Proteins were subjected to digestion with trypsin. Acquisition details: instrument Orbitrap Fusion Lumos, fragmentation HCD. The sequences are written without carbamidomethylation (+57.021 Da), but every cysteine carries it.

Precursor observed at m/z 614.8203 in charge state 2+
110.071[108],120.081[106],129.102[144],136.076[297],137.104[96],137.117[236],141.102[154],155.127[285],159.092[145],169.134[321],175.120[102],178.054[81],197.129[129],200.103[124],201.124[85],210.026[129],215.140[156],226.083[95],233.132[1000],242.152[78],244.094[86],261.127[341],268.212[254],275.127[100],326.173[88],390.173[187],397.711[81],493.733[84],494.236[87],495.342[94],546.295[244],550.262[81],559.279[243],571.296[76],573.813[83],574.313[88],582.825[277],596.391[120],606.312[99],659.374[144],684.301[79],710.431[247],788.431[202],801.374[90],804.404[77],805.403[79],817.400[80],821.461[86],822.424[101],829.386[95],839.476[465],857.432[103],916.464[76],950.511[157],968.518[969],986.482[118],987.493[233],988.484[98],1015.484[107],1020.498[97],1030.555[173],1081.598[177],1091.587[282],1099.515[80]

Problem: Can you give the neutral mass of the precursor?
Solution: 1227.626 Da, calculated as (m/z − 1.00728) × 2.

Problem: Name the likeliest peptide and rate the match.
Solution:
  M(ox)LEENTNILK(+8), very high

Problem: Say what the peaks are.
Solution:
155.127: y1
268.212: y2
495.342: y4
596.391: y5
710.431: y6
839.476: y7
968.518: y8
1081.598: y9
261.127: b2
390.173: b3
137.117: y1-H2O
821.461: y7-H2O
950.511: y8-H2O
197.129: b2-CH4SO
326.173: b3-CH4SO
233.132: a2
582.825: precursor-CH4SO 2+
606.312: precursor-NH3 2+
226.083: int EN-H2O
244.094: int EN